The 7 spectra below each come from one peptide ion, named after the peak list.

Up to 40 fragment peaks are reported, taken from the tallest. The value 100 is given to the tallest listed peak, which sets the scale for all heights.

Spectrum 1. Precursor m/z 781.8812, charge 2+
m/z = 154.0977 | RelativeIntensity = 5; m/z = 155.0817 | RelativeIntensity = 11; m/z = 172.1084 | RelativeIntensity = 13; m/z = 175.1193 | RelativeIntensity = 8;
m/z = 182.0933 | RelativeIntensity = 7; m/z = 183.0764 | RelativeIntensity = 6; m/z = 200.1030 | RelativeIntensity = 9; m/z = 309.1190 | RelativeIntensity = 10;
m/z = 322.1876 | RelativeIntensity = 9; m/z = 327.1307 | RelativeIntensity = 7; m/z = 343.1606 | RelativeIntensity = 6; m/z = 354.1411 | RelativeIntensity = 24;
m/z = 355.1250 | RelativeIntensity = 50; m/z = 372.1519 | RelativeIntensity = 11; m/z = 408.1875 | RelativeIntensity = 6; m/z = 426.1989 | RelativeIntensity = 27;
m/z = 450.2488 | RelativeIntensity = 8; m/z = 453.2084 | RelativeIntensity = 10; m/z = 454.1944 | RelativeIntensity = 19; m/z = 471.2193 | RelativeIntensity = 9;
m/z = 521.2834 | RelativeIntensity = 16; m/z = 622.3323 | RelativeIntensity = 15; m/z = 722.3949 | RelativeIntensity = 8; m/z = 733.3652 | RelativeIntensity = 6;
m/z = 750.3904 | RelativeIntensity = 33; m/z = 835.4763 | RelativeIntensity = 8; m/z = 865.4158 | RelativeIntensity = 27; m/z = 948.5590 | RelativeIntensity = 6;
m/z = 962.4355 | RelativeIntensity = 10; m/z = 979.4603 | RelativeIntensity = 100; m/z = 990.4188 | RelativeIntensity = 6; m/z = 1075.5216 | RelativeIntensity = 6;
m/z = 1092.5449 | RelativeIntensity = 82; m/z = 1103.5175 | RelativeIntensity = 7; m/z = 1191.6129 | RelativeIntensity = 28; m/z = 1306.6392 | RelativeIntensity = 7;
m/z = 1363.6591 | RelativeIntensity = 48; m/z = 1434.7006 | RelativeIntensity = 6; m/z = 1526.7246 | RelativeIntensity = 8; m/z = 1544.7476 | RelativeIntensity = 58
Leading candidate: QAGDVINDQTAQFR (99%)
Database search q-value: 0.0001
Order taken from the database: none
Peak annotations:
172.1084,a2
175.1193,y1
182.0933,b2-H2O
183.0764,b2-NH3
200.1030,b2
322.1876,y2
343.1606,int. IND
354.1411,b4-H2O
355.1250,b4-NH3
372.1519,b4
450.2488,y3
453.2084,b5-H2O
454.1944,b5-NH3
471.2193,b5
521.2834,y4
622.3323,y5
733.3652,y6-NH3
750.3904,y6
865.4158,y7
962.4355,y8-NH3
979.4603,y8
1075.5216,y9-NH3
1092.5449,y9
1191.6129,y10
1306.6392,y11
1363.6591,y12
1434.7006,y13

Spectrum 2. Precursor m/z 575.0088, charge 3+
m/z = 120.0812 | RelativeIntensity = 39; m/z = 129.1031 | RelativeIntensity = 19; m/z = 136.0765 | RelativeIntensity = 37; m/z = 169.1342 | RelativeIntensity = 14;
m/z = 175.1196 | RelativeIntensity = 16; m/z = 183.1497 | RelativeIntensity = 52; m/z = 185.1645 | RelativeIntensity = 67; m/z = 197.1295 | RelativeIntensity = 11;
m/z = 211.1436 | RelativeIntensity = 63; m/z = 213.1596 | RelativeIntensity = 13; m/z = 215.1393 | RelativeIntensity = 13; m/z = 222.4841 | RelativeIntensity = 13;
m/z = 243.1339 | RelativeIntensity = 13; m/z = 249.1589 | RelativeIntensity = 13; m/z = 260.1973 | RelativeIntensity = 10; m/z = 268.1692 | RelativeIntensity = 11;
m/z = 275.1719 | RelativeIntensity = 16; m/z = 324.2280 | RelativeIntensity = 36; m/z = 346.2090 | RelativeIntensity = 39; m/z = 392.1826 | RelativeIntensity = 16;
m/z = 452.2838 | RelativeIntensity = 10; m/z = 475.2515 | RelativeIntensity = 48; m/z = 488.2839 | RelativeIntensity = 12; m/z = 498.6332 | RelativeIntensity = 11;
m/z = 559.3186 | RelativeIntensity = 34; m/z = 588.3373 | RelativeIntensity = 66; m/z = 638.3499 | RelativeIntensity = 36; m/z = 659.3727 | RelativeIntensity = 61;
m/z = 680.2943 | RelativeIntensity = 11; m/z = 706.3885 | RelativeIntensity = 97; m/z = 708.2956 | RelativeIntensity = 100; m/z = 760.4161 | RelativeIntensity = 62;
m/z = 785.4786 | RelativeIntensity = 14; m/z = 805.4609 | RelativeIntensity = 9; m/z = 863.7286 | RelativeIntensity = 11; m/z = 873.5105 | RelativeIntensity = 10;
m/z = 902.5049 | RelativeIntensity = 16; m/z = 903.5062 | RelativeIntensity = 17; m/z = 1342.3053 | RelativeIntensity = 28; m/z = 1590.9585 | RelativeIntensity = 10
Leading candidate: LVPLLQGELTALEAGAK (90%)
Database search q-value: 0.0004
Order taken from the database: P3-E8, G15-K17
Peak annotations:
129.1031,y1-H2O
185.1645,a2
213.1596,b2
275.1719,y3
324.2280,int. PLL
346.2090,y4
452.2838,int. PLLQ
475.2515,y5
588.3373,y6
638.3499,int. PLLQGE
659.3727,y7
760.4161,y8
805.4609,y16++
873.5105,y9

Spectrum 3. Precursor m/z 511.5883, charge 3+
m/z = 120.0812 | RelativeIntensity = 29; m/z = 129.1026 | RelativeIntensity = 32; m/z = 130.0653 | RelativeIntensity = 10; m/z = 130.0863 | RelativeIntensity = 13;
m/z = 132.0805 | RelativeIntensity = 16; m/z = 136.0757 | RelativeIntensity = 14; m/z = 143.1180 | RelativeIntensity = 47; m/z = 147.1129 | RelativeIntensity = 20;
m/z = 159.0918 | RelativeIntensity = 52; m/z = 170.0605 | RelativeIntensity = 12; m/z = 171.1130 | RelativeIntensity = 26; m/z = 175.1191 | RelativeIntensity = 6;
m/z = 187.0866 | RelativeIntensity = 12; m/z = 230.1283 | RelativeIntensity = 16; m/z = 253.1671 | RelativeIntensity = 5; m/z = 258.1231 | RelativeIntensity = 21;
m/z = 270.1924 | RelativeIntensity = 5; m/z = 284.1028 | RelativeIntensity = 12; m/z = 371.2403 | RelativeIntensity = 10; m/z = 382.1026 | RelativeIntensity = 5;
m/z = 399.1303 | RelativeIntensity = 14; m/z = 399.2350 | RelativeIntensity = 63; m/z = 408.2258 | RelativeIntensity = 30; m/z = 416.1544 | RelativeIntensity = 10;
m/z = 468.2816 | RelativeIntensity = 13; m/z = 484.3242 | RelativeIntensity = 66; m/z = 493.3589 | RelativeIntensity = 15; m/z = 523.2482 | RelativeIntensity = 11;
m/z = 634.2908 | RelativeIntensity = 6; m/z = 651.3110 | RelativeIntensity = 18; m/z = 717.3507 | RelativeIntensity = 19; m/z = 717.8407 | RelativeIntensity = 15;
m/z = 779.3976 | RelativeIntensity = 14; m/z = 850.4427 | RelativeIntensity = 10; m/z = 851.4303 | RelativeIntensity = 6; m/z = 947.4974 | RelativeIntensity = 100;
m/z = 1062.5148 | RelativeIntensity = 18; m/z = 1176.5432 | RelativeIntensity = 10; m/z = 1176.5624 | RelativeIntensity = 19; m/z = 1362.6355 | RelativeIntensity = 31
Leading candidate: VAWNDPAKQDGGFK (99%)
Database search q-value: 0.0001
Order taken from the database: G11-F13
Peak annotations:
120.0812,imm F
129.1026,y1-H2O
130.0863,y1-NH3
143.1180,a2
147.1129,y1
159.0918,imm W
171.1130,b2
230.1283,int. AW-CO
258.1231,int. AW
408.2258,y4
416.1544,int. WND
523.2482,y5
634.2908,y6-NH3
651.3110,y6
717.3507,y13++
779.3976,y7
850.4427,y8
947.4974,y9
1062.5148,y10
1176.5624,y11
1362.6355,y12

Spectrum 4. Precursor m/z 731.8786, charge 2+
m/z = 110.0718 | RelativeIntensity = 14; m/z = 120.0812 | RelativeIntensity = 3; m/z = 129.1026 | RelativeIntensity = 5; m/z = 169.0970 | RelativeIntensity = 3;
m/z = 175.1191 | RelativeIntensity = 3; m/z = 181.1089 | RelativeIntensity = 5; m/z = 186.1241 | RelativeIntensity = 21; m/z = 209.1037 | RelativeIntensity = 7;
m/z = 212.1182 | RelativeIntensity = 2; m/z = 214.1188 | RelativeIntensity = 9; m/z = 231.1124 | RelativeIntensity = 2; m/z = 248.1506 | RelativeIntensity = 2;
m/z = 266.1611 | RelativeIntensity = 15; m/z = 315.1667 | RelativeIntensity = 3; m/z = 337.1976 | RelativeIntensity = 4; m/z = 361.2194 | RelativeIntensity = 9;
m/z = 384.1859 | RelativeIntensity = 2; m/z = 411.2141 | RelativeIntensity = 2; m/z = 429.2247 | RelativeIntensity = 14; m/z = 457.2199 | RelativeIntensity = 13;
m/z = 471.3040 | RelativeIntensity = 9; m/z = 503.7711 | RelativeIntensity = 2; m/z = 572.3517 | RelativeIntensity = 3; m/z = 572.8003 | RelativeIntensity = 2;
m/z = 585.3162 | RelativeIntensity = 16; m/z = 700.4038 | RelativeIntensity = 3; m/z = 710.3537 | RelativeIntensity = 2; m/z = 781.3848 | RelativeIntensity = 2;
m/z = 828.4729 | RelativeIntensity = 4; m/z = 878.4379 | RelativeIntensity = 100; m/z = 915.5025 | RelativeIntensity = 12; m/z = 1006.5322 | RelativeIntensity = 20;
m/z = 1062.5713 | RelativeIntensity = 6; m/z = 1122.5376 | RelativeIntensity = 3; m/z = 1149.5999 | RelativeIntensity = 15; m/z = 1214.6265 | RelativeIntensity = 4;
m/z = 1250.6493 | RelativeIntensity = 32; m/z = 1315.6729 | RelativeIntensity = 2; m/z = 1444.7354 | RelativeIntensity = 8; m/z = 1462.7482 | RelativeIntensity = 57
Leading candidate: FTAHKPAAYDVSR (99%)
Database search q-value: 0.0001
Protein match: ATP synthase subunit d, mitochondrial (BJF96_g8769, A0A2J8CPM4)
Position in protein: 75-87
Order taken from the database: A3-H4, A8-D10, V11-S12
Peak annotations:
110.0718,imm H
120.0812,imm F
169.0970,int. PA
175.1191,y1
181.1089,int. AH-CO
209.1037,int. AH
231.1124,b2-H2O
266.1611,int. HK
337.1976,int. AHK
361.2194,y3
429.2247,a4
457.2199,b4
503.7711,y9++
585.3162,b5
710.3537,y6
781.3848,y7
878.4379,y8
1006.5322,y9
1214.6265,y11
1315.6729,y12
1462.7482,prec

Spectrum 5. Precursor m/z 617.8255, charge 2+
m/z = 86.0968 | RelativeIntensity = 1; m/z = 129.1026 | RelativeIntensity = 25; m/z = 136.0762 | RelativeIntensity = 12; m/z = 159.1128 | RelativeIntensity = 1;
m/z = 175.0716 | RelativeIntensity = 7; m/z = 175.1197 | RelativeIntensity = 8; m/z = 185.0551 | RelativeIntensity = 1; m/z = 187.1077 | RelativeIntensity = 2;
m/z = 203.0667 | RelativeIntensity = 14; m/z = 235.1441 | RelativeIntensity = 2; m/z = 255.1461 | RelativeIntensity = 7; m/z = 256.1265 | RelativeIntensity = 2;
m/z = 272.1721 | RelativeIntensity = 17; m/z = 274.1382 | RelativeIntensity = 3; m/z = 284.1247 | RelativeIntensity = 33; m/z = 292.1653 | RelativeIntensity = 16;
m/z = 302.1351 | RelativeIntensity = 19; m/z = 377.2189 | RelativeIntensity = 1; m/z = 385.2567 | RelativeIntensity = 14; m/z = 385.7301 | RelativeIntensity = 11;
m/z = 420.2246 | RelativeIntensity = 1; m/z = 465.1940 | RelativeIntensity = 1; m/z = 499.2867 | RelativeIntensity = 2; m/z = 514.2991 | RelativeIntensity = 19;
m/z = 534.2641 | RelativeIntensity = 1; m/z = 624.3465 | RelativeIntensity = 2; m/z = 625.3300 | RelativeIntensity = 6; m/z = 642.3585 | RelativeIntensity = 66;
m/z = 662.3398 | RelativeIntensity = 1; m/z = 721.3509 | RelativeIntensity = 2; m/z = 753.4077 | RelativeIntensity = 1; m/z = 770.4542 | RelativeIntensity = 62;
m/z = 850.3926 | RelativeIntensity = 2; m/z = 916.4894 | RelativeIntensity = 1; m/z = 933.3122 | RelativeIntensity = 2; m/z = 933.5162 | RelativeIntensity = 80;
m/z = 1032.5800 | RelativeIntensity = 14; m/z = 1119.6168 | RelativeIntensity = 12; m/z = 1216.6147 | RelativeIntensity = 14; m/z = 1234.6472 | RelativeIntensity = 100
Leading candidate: DSVYKQELPR (99%)
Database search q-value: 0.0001
Order taken from the database: none
Peak annotations:
86.0968,imm L/I
136.0762,imm Y
159.1128,int. SV-CO
175.0716,a2
175.1197,y1
185.0551,b2-H2O
187.1077,int. SV
203.0667,b2
255.1461,y2-NH3
272.1721,y2
274.1382,a3
284.1247,b3-H2O
292.1653,int. YK
302.1351,b3
377.2189,y6-NH3++
385.2567,y3
385.7301,y6++
420.2246,int. YKQ
465.1940,b4
499.2867,int. KQEL
514.2991,y4
624.3465,y5-H2O
625.3300,y5-NH3
642.3585,y5
721.3509,b6
770.4542,y6
850.3926,b7
916.4894,y7-NH3
933.5162,y7
1032.5800,y8
1119.6168,y9
1234.6472,prec

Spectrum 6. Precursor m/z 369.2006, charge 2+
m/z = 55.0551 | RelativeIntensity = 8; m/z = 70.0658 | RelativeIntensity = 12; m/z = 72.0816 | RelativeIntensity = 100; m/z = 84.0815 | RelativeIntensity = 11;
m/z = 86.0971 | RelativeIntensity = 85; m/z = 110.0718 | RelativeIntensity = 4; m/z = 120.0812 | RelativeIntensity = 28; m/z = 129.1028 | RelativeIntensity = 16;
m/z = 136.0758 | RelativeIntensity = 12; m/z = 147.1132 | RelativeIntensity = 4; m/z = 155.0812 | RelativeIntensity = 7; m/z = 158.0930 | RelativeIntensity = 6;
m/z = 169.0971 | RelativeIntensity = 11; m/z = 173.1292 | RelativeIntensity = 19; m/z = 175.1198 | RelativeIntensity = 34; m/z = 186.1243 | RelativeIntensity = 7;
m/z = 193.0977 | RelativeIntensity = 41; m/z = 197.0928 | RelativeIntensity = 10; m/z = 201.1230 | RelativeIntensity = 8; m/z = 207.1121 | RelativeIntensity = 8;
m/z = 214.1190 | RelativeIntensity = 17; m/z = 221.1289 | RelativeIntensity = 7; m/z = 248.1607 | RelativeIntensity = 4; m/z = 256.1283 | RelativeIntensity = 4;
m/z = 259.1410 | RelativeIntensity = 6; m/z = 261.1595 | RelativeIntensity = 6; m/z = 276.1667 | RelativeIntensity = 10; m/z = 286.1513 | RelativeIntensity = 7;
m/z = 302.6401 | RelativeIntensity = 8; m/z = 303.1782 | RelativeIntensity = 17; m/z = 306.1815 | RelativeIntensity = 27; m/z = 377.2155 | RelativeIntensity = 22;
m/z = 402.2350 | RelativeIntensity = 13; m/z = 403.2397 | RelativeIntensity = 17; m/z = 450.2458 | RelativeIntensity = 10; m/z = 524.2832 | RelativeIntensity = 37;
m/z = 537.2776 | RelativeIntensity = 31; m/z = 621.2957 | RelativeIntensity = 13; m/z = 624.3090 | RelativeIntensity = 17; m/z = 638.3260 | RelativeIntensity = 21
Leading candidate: LSSFAGR (99%)
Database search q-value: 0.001
Protein match: D-lactate dehydratase (BJF96_g6102, A0AA44WJK8)
Position in protein: 89-95
Order taken from the database: A5-G6
Peak annotations:
86.0971,imm L/I
120.0812,imm F
158.0930,y1-NH3
173.1292,a2
175.1198,y1
201.1230,b2
286.1513,y3-NH3
303.1782,y3
450.2458,y4
537.2776,y5
624.3090,y6

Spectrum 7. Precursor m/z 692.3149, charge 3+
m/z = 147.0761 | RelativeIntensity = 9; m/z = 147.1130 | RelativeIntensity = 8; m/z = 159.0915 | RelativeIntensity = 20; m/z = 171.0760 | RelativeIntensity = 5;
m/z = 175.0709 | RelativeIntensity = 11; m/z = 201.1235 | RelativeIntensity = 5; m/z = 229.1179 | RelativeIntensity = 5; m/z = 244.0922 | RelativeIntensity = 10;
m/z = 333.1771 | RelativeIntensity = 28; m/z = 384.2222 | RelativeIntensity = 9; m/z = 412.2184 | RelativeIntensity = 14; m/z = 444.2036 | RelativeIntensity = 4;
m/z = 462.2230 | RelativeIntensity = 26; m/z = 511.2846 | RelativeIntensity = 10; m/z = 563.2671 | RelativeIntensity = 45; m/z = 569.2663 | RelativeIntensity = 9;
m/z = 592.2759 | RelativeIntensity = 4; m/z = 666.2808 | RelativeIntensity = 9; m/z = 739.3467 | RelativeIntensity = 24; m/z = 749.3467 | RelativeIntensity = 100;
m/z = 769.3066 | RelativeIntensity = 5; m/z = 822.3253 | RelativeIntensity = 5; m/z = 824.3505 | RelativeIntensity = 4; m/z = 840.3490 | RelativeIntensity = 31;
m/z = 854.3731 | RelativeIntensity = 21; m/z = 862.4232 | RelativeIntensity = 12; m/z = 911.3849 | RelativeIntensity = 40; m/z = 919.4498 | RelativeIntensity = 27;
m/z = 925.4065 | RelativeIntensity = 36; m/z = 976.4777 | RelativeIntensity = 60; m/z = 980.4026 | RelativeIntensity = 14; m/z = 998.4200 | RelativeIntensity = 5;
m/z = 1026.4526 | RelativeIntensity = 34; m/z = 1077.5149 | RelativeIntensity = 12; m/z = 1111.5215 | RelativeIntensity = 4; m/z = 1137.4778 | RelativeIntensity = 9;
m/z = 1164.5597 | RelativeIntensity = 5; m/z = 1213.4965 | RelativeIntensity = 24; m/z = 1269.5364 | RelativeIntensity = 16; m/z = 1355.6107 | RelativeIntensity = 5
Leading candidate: SSGDLHDGAASTGGIWTEGEK (99%)
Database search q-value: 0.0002
Order taken from the database: G3-G8, G19-E20
Peak annotations:
147.0761,a2
147.1130,y1
159.0915,imm W
175.0709,b2
201.1235,int. DL-CO
229.1179,int. DL
244.0922,int. DGA
333.1771,y3
444.2036,y4-H2O
462.2230,y4
563.2671,y5
749.3467,y6
769.3066,b8
822.3253,b9-H2O
840.3490,b9
862.4232,y7
911.3849,b10
919.4498,y8
976.4777,y9
980.4026,b11-H2O
998.4200,b11
1077.5149,y10
1164.5597,y11
1213.4965,b14

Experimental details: In terms of species, the sample is from Verticillium dahliae JR2. Proteolysis: trypsin. Measurements were performed with Q Exactive HF as the instrument. Charge deconvolution was applied to those fragments whose charge was readable.